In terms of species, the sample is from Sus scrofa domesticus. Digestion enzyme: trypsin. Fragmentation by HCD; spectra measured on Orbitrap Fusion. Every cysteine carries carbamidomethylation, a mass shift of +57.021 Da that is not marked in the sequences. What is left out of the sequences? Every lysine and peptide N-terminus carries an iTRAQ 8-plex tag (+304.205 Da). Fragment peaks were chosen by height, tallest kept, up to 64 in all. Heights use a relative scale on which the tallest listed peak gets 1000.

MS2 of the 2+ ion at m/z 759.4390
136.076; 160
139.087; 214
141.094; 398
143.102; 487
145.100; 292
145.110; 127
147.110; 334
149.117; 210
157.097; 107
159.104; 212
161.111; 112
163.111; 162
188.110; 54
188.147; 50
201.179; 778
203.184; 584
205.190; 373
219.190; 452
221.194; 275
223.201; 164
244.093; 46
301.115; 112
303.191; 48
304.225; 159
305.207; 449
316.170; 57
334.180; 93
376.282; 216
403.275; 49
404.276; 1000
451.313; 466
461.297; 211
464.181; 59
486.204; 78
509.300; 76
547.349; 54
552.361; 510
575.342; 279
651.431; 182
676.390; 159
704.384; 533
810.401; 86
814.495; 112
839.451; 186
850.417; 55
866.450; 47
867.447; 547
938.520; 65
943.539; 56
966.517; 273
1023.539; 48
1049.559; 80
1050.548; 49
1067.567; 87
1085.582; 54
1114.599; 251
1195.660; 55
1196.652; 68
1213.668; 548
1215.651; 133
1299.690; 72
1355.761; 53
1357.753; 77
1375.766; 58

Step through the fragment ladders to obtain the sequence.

With a charge of 2+, the precursor at m/z 759.4390 amounts to 1516.863 Da as a neutral molecule.

For the y series, read from the C-terminus and start from water plus a proton (19.018):
y1 451.313: +432.295 = K(+304.21)
y2 552.361: +101.048 = T
y3 651.431: +99.070 = V
y4 814.495: +163.064 = Y
y5 943.539: +129.044 = E
y7 1114.599: +171.060 = a gap that fits G + N (order open)
MH+ minus the last y ion: 403.27 = V with the terminal +304.21

b ladder (N-terminus first), start = proton (1.007):
b1 404.276: +403.269 = V with the terminal +304.21
b2 461.297: +57.021 = G
b3 575.342: +114.045 = N
b4 704.384: +129.042 = E
b5 867.447: +163.063 = Y
b6 966.517: +99.070 = V
b7 1067.567: +101.050 = T
Final b -> MH+ less water: 432.29 = K(+304.21)

The matched peptide is VGNEYVTK, calculated mass 1516.871 Da.

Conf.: 99%
What each peak is: y1 at 451.313, y2 at 552.361, y3 at 651.431, y4 at 814.495, y5 at 943.539, y7 at 1114.599, b1 at 404.276, b2 at 461.297, b3 at 575.342, b4 at 704.384, b5 at 867.447, b6 at 966.517, b7 at 1067.567, b5-NH3 at 850.417, b7-H2O at 1049.559, b7-NH3 at 1050.548, a1 at 376.282, a3 at 547.349, a4 at 676.390, a5 at 839.451, a6 at 938.520, GNE internal at 301.115, imm(Y) at 136.076